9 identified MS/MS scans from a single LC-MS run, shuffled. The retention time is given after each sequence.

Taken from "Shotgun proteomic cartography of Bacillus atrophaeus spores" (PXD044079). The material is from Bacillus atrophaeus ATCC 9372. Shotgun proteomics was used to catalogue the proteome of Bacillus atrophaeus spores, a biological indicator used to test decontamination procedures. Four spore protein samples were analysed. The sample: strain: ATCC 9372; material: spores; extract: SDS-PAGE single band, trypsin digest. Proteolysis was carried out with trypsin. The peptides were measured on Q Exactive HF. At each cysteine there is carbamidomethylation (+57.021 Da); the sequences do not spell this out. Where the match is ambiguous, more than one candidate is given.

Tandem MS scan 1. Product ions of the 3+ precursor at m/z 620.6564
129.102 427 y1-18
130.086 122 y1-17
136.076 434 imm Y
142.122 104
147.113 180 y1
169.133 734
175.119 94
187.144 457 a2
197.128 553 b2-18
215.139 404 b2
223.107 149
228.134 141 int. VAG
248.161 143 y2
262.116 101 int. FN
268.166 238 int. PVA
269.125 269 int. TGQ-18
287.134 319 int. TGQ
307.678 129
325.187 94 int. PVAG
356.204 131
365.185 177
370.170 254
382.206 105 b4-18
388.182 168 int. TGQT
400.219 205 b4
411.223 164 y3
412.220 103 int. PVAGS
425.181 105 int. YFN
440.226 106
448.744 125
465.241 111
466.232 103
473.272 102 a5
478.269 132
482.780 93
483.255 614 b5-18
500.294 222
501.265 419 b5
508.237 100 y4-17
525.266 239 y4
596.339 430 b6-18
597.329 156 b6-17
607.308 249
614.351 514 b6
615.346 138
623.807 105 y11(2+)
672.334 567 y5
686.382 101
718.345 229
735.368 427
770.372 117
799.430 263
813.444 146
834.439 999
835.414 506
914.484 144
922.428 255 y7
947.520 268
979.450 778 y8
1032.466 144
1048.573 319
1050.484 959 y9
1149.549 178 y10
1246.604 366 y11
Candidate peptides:
1. ITGQTIPVAGSYFNYTK - confident, 99%
Probable second peptide in the scan: AKKDELQTIVQELSMK (3+), giving y3 365.185, y4 478.269, y5 607.308, y6 735.368, b7 813.444, y7 834.439, y8 947.520, y9 1048.573
Recorded at 97.7 min

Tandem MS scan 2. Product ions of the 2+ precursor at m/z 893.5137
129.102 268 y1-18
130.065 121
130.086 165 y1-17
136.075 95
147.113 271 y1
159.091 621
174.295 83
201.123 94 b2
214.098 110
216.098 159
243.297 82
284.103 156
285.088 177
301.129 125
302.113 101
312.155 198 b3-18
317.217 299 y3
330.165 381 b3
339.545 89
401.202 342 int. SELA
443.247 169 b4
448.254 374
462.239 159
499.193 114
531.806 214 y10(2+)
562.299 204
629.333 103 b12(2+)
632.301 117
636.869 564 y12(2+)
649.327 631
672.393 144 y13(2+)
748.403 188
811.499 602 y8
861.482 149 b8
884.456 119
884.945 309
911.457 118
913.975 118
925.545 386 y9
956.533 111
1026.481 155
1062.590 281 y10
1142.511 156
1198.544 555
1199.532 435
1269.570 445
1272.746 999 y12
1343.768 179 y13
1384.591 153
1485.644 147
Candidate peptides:
1. ISELAPLHNPANIVGIK - confident, 99%
Recorded at 90.7 min

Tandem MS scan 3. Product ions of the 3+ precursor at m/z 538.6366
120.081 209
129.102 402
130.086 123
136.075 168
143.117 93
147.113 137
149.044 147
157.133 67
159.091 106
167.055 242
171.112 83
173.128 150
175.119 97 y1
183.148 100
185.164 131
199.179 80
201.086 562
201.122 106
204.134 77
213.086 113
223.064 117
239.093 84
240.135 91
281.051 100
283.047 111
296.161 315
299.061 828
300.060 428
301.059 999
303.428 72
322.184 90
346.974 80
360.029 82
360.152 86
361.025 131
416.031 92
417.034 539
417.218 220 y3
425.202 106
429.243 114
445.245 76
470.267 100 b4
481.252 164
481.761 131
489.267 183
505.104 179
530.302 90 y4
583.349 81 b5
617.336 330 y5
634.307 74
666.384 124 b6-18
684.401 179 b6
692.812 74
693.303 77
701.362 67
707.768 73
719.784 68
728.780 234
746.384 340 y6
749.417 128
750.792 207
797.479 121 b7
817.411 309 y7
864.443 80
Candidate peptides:
1. KNNILTIAESLNQR - confident, 99%
Recorded at 86.3 min

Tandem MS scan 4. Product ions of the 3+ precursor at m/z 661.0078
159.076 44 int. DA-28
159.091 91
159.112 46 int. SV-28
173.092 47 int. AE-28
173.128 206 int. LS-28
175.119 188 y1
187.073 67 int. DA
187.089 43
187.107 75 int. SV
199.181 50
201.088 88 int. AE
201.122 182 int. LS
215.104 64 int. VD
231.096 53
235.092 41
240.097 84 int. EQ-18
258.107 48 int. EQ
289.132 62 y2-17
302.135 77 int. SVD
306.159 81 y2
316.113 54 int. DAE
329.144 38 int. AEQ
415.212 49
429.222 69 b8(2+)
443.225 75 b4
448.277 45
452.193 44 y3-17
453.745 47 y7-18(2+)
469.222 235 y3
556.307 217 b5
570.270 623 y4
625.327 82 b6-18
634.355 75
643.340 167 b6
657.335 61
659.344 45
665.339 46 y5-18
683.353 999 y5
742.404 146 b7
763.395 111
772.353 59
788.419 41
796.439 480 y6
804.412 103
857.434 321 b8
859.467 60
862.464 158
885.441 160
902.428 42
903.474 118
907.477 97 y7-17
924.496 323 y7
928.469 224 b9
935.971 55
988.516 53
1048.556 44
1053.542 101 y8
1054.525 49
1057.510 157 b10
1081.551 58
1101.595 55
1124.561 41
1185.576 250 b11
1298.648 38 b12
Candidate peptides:
1. KQDALSVDAEQILTYMR - confident, 99%
Recorded at 111.2 min

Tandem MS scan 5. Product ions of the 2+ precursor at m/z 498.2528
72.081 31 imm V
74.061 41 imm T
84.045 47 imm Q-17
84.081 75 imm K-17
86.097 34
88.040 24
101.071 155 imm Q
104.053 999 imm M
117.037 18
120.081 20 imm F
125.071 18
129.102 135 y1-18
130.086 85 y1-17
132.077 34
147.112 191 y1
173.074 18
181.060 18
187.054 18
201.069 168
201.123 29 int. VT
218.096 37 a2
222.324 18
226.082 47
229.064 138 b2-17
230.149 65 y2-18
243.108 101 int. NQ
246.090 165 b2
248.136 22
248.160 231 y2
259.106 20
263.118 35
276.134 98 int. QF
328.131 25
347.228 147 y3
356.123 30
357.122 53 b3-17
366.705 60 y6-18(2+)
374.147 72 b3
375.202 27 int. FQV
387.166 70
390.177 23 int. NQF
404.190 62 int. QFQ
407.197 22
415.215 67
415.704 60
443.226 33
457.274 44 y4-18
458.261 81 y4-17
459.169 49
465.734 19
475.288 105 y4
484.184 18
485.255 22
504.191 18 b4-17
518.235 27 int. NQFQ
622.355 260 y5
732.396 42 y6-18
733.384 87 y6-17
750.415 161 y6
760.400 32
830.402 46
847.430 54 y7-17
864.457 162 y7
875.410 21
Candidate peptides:
1. MNQFQVTK - confident, 99%
Recorded at 42.5 min

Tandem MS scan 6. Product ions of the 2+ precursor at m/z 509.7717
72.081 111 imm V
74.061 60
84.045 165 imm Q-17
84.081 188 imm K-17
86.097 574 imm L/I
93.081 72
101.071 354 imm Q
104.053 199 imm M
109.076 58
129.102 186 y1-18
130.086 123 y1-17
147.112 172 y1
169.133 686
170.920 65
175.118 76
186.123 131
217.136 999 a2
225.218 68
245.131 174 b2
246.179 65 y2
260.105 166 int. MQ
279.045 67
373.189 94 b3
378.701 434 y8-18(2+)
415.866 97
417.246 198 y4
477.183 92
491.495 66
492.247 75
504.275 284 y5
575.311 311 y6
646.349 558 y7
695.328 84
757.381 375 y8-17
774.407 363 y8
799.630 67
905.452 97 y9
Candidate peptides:
1. IMQAASGNVK - confident, 99%
Recorded at 26.6 min

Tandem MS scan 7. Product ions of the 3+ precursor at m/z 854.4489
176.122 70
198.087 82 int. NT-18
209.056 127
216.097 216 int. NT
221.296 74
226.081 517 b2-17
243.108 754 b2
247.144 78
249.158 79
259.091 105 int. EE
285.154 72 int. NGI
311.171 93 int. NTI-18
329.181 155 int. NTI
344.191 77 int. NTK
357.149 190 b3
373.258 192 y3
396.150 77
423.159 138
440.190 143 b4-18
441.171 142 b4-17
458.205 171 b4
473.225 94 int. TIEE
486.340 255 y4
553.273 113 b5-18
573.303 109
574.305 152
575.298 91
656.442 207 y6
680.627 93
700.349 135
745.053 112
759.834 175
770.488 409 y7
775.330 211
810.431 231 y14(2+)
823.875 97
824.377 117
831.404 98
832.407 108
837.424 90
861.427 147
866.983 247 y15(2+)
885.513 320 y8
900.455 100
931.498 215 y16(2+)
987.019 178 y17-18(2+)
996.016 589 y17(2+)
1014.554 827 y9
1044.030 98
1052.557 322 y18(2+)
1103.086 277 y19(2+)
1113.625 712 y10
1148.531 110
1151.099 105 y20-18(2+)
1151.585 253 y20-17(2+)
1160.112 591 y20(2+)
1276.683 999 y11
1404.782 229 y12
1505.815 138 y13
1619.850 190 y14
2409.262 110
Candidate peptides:
1. NQNTIEEINTKYVEDNGIIVVR - confident, 99%
Recorded at 99.0 min

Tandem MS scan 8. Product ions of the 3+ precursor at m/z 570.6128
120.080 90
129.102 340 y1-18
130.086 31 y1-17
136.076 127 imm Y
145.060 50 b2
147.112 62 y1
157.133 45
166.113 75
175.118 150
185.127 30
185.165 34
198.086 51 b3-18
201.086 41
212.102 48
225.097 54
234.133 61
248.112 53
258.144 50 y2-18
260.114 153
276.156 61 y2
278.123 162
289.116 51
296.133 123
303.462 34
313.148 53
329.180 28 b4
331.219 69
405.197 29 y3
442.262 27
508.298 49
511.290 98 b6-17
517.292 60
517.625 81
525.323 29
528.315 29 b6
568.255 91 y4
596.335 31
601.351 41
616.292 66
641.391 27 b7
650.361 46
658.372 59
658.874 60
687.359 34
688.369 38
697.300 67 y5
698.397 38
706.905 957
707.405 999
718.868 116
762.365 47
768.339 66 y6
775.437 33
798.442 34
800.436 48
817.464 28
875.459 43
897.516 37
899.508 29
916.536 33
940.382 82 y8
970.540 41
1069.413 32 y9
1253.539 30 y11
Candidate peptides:
1. GSALKALEGDAEYEEK - confident, 99%
Recorded at 65.0 min

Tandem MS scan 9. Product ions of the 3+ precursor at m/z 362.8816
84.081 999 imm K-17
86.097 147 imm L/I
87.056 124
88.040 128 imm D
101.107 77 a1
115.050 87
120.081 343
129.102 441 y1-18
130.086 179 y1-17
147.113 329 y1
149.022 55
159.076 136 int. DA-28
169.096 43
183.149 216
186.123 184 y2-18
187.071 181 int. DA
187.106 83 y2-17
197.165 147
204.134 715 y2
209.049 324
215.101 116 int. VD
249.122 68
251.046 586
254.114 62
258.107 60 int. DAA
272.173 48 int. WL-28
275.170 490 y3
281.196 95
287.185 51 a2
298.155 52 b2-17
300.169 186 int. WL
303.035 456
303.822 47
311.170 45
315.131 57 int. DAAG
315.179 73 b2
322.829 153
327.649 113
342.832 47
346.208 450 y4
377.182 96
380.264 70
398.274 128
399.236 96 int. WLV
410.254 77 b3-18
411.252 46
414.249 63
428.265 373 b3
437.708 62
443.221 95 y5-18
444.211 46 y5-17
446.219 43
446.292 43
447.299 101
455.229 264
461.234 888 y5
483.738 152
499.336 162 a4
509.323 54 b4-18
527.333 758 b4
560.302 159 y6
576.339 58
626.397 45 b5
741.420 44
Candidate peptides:
1. KWLVVDAAGK - confident, 99%
Recorded at 58.6 min